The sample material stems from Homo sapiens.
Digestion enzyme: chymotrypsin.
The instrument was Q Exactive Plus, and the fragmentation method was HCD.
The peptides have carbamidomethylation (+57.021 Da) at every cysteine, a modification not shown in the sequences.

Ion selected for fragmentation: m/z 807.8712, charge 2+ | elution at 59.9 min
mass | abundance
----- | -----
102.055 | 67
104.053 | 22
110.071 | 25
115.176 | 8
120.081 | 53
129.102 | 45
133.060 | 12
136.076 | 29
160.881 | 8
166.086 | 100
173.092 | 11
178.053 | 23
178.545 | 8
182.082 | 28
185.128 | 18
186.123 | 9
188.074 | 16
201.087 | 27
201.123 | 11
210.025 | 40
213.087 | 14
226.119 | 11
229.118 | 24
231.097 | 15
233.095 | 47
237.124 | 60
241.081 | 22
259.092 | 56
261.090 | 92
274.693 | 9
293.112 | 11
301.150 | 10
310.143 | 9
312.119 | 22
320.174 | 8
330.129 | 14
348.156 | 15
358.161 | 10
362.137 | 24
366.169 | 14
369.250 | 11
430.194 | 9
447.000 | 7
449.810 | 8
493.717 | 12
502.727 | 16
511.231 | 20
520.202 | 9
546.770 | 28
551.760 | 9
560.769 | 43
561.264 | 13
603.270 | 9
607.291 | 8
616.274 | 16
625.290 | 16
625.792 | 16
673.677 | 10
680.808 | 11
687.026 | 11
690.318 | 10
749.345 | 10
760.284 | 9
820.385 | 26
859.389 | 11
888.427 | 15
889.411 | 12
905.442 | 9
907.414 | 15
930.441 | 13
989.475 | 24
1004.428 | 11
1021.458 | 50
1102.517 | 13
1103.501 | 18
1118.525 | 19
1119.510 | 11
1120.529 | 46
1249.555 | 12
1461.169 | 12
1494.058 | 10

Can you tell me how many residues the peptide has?
15 residues long.

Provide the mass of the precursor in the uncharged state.
The calculation (m/z − 1.00728) × 2 returns 1613.728 Da.

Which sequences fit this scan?
METSAKTASNVEEAF (99%)

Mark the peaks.
102.055 = imm. E | 104.053 = imm. M | 120.081 = imm. F | 166.086 = y(1) | 173.092 = TA internal | 201.087 = EA internal | 201.123 = VE-CO internal | 213.087 = ET-H2O internal | 229.118 = VE internal | 231.097 = ET internal | 233.095 = a(2) | 237.124 = y(2) | 241.081 = EE-H2O internal | 259.092 = EE internal | 261.090 = b(2) | 301.150 = SNV internal | 312.119 = EEA-H2O internal | 330.129 = EEA internal | 348.156 = y(3)-H2O | 358.161 = VEE internal | 362.137 = b(3) | 366.169 = y(3) | 430.194 = SNVE internal | 502.727 = b(10)-NH3++ | 511.231 = b(10)++ | 520.202 = b(5) | 551.760 = b(11)-H2O++ | 560.769 = b(11)++ | 616.274 = b(12)-H2O++ | 625.290 = b(12)++ | 625.792 = b(12)++ 13C | 680.808 = b(13)-H2O++ | 690.318 = y(6)-H2O | 749.345 = b(7) | 820.385 = b(8) | 889.411 = b(9)-H2O | 907.414 = b(9) | 1004.428 = b(10)-NH3 | 1021.458 = b(10) | 1102.517 = b(11)-H2O | 1103.501 = b(11)-NH3 | 1120.529 = b(11) | 1249.555 = b(12)

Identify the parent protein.
Ras-related protein Rab-2A (RAB2A, P61019), residues 146 to 160.